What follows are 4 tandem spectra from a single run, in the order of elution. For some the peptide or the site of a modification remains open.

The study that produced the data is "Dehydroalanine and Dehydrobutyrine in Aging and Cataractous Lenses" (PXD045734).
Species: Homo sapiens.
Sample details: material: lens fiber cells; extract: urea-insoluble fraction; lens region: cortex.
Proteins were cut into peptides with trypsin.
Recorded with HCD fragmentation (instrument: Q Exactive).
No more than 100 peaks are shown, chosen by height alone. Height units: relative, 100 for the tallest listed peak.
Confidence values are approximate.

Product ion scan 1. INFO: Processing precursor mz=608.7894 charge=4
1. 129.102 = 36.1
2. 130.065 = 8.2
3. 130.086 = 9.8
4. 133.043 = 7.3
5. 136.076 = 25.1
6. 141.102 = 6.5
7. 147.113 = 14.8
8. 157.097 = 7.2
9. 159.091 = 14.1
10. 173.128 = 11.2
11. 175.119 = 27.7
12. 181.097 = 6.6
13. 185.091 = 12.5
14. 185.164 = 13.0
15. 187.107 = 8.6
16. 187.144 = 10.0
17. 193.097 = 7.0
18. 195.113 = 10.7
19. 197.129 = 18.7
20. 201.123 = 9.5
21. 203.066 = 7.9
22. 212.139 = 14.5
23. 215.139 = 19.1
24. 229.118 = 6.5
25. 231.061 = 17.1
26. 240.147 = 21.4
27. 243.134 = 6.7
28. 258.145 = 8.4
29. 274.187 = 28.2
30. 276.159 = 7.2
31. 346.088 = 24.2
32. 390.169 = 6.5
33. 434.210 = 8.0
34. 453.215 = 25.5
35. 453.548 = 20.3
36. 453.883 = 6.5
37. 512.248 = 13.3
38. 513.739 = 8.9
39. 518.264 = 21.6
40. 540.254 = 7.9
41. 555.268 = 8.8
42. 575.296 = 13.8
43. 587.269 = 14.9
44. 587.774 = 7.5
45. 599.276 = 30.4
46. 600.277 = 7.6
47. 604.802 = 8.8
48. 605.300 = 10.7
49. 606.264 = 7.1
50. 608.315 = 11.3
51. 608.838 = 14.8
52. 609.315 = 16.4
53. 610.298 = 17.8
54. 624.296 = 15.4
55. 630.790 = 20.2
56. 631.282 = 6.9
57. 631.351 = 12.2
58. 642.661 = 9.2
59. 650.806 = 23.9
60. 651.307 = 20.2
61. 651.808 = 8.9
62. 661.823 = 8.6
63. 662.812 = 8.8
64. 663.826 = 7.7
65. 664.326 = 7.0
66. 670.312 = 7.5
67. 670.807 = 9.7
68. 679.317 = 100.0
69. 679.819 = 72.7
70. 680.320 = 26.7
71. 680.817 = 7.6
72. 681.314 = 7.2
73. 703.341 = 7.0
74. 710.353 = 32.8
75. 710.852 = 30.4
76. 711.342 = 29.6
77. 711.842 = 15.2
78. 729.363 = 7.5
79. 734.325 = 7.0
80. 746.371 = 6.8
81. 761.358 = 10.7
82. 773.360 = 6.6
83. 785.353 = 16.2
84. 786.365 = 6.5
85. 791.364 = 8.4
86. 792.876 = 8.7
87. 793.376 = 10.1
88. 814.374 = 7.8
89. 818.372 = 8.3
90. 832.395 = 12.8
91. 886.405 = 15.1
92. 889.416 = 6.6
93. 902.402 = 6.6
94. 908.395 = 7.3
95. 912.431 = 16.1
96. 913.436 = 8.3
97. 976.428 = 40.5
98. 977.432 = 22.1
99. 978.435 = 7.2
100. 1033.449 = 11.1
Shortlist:
1. KM[Oxidation]EIIDDDVPSFH[Carbamidomethyl]AHGYQEK 0.65
2. KM[Oxidation]EIIDDDVPSFHAH[Carbamidomethyl]GYQEK 0.10
The site of the modification is ambiguous.
Ions assigned, assuming the first: y1-H2O = 129.10 | y1-NH3 = 130.09 | imm(Y) = 136.08 | y1 = 147.11 | b2-CH4SO = 212.14 | y2-H2O = 258.15 | y2 = 276.16 | internal-DDD = 346.09 | internal-M[Oxidation]EI = 390.17 | y11^3+ = 453.22 | y11^3+ M+1 = 453.55 | y11^3+ M+2 = 453.88 | y8^2+ = 513.74 | b4 = 518.26 | y9^2+ = 587.27 | y9^2+ M+1 = 587.77 | y5 = 624.30 | y10^2+ = 630.79 | b5 = 631.35 | y11-H2O^2+ = 670.31 | y11-NH3^2+ = 670.81 | y11^2+ = 679.32 | y11^2+ M+1 = 679.82 | y11^2+ M+2 = 680.32 | y11^2+ M+3 = 680.82 | b6 = 746.37 | y6 = 761.36 | y7-H2O = 814.37 | y7 = 832.40 | b8-CH4SO = 912.43 | b8-CH4SO M+1 = 913.44 | b8 = 976.43 | b8 M+1 = 977.43 | b8 M+2 = 978.44

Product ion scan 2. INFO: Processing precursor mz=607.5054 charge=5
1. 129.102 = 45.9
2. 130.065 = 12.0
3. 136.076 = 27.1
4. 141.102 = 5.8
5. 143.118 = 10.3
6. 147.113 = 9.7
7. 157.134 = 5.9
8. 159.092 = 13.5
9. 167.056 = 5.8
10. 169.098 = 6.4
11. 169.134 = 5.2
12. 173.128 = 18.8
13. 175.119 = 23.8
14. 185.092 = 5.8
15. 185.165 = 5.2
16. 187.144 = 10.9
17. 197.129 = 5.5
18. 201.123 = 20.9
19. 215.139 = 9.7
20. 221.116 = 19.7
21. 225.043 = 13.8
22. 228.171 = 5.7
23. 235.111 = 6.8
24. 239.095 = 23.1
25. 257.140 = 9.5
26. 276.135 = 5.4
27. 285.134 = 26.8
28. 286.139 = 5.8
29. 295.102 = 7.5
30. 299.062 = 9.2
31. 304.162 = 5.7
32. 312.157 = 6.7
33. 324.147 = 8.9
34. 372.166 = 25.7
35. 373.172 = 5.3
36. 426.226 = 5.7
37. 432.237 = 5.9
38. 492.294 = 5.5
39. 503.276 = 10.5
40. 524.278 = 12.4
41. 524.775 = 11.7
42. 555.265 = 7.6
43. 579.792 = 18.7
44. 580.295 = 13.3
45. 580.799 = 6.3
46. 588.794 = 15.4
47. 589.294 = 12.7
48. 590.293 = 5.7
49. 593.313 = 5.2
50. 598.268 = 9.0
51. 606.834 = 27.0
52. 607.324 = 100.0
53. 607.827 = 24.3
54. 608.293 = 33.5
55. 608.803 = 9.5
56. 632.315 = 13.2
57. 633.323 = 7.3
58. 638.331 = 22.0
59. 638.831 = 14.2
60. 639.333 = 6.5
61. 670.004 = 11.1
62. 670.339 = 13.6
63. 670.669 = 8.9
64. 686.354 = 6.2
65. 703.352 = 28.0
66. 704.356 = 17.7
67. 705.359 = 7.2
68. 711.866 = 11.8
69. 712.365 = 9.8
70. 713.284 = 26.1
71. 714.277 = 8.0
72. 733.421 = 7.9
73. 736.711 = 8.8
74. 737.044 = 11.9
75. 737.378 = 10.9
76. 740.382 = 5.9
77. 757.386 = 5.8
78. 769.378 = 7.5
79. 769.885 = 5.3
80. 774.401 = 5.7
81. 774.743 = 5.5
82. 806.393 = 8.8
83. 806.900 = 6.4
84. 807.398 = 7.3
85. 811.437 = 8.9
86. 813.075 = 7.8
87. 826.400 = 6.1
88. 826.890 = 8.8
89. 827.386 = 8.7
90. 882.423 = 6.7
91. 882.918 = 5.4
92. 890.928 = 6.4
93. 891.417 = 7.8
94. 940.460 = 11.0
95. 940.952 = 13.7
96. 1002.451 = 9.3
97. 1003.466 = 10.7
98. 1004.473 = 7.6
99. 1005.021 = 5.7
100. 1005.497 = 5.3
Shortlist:
1. HFSPEDLTVKVQDDFVEIH[Carbamidomethyl]GKHNER 0.60
2. HFSPEDLTVKVQDDFVEIHGK[Carbamidomethyl]HNER 0.10
The site of the modification is ambiguous.
Ions assigned, assuming the first: y1 = 175.12 | b4^2+ = 235.11 | a2 = 257.14 | b2 = 285.13 | b2 M+1 = 286.14 | y2 = 304.16 | y7^3+ = 312.16 | b3 = 372.17 | b3 M+1 = 373.17 | y8^2+ = 524.28 | y8^2+ M+1 = 524.78 | y4 = 555.27 | y9-H2O^2+ = 579.79 | y9-H2O^2+ M+1 = 580.30 | y9-H2O^2+ M+2 = 580.80 | y9^2+ = 588.79 | y9^2+ M+1 = 589.29 | b5 = 598.27 | y10^2+ = 638.33 | y10^2+ M+1 = 638.83 | y10^2+ M+2 = 639.33 | y16^3+ = 670.00 | y16^3+ M+1 = 670.34 | y16^3+ M+2 = 670.67 | y11-NH3^2+ = 703.35 | y11^2+ = 711.87 | y11^2+ M+1 = 712.37 | b6 = 713.28 | y18^3+ = 736.71 | y18^3+ M+1 = 737.04 | y18^3+ M+2 = 737.38 | y6 = 740.38 | y12^2+ = 769.38 | y12^2+ M+1 = 769.89 | y19^3+ = 774.40 | b14^2+ = 806.39 | b14^2+ M+1 = 806.90 | b14^2+ M+2 = 807.40 | y13^2+ = 826.89 | y13^2+ M+1 = 827.39 | y14-NH3^2+ = 882.42 | y14-NH3^2+ M+1 = 882.92 | y14^2+ = 890.93 | y15^2+ = 940.46

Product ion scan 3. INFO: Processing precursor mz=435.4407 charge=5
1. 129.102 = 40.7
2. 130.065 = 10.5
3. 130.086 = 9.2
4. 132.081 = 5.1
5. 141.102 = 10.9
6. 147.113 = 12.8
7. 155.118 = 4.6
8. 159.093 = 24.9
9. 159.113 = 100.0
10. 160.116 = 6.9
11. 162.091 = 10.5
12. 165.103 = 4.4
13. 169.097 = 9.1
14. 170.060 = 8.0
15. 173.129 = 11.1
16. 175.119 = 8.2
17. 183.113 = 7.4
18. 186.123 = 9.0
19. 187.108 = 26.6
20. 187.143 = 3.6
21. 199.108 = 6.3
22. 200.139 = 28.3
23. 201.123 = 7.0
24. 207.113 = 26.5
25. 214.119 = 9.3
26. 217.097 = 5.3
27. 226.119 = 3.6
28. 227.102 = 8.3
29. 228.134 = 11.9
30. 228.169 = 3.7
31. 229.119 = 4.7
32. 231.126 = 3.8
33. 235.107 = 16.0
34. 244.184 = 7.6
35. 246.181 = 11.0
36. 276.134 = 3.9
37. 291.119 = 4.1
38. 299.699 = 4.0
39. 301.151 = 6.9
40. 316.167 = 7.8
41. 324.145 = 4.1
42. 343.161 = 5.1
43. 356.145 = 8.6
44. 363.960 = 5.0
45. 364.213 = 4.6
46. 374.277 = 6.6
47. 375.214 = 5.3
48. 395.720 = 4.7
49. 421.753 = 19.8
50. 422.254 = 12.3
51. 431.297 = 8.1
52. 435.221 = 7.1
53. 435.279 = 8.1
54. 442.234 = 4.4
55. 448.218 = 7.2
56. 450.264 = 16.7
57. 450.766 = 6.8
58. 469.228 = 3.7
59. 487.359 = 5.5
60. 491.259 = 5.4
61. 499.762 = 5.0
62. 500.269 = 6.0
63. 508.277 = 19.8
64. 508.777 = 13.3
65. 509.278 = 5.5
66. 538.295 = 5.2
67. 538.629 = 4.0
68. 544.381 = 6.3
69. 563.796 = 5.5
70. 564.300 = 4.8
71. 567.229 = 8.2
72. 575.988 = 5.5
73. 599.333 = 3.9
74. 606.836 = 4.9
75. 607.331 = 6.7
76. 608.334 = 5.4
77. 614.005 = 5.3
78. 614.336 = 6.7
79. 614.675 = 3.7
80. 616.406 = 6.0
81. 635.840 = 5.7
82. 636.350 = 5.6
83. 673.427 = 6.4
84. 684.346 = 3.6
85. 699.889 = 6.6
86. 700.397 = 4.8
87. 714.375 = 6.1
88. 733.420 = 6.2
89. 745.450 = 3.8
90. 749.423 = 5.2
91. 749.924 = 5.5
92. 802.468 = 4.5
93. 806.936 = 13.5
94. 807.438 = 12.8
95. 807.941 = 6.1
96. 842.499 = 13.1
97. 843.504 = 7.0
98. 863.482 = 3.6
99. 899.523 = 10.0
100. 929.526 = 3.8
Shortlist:
1. FSVNLDVK[Carbamidomethyl]HFSPEELKVK 0.35
2. FSVNLDVKH[Carbamidomethyl]FSPEELKVK 0.35
The site of the modification is ambiguous.
Ions assigned, assuming the first: y1-H2O = 129.10 | y1-NH3 = 130.09 | y1 = 147.11 | a2 = 207.11 | b2-H2O = 217.10 | y2-H2O = 228.17 | b2 = 235.11 | y4^2+ = 244.18 | y2 = 246.18 | y5-H2O^2+ = 299.70 | internal-SVN = 301.15 | b3-H2O = 316.17 | internal-NLD = 343.16 | internal-PEE = 356.15 | y3 = 374.28 | y7^2+ = 421.75 | internal-VK[Carbamidomethyl]H = 422.25 | b4 = 448.22 | internal-PEEL = 469.23 | y4 = 487.36 | internal-EELK = 500.27 | y13^3+ = 538.30 | y13^3+ M+1 = 538.63 | y14^3+ = 575.99 | y10^2+ = 607.33 | y15^3+ = 614.01 | y15^3+ M+1 = 614.34 | y15^3+ M+2 = 614.68 | y5 = 616.41 | y11^2+ = 699.89 | y11^2+ M+1 = 700.40 | y6 = 745.45 | y12^2+ = 749.42 | y12^2+ M+1 = 749.92 | y13^2+ = 806.94 | y13^2+ M+1 = 807.44 | y13^2+ M+2 = 807.94 | y7 = 842.50 | y7 M+1 = 843.50 | y14^2+ = 863.48 | y8 = 929.53

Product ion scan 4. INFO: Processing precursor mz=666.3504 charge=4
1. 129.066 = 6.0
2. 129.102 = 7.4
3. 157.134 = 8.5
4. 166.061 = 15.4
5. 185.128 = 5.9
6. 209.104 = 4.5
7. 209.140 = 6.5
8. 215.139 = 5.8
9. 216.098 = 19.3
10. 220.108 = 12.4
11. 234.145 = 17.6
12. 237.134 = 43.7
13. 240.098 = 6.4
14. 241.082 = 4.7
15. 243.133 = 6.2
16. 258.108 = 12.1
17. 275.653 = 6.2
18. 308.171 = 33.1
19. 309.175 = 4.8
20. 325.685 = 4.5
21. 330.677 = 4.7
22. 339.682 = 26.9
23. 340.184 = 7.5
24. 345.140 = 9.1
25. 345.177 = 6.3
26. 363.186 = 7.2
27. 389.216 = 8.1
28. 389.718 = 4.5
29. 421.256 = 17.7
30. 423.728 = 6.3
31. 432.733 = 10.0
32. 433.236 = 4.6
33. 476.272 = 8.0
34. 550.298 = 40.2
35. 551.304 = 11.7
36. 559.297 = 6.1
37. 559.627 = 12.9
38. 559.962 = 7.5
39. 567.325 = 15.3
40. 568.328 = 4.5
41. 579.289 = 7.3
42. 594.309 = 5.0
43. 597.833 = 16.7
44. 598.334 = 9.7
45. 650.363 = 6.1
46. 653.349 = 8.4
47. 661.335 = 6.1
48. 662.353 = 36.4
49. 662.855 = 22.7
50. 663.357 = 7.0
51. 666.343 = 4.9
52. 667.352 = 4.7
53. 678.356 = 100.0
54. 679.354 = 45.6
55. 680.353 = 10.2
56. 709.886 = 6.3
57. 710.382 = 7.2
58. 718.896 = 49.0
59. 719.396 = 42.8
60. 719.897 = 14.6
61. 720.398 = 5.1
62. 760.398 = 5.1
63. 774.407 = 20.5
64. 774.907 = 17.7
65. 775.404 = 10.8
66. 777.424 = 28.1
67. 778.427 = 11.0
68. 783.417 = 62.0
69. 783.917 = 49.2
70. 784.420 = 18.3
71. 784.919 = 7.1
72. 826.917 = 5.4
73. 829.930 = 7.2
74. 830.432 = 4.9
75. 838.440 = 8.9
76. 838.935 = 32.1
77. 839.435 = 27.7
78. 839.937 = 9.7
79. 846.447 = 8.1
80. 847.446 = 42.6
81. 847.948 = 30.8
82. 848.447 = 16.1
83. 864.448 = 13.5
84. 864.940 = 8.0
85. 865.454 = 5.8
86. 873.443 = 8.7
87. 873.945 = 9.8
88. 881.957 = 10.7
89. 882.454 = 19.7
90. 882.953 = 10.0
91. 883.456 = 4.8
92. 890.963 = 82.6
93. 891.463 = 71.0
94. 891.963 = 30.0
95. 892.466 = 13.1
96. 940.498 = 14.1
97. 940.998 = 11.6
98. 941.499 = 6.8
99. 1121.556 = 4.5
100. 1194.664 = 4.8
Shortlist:
1. VHALEQVSQELETQLRMH[Carbamidomethyl]LESK 0.45
2. VHALEQVSQELETQLRM[Carbamidomethyl]HLESK 0.15
3. VHALEQVSQELE[Carbamidomethyl]TQLRMHLESK 0.15
The site of the modification is ambiguous.
Ions assigned, assuming the first: y1-H2O = 129.10 | internal-AL-CO = 157.13 | internal-AL = 185.13 | internal-HA = 209.10 | a2 = 209.14 | internal-LE-CO = 215.14 | internal-SQ = 216.10 | y2 = 234.15 | b2 = 237.13 | internal-EQ-H2O = 240.10 | internal-LE = 243.13 | internal-EQ = 258.11 | b5^2+ = 275.65 | b3 = 308.17 | b3 M+1 = 309.18 | b6-H2O^2+ = 330.68 | b6^2+ = 339.68 | b6^2+ M+1 = 340.18 | internal-SQE = 345.14 | y3-H2O = 345.18 | y3 = 363.19 | b7^2+ = 389.22 | b7^2+ M+1 = 389.72 | b4 = 421.26 | b8-H2O^2+ = 423.73 | b8^2+ = 432.73 | b8^2+ M+1 = 433.24 | y4 = 476.27 | b5 = 550.30 | b5 M+1 = 551.30 | a6 = 650.36 | b6-NH3 = 661.34 | parent^4+ = 666.34 | b6 = 678.36 | b6 M+1 = 679.35 | b6 M+2 = 680.35 | b7-NH3 = 760.40 | b7 = 777.42 | b7 M+1 = 778.43 | y13-H2O^2+ = 826.92 | b8-H2O = 846.45 | b10 = 1121.56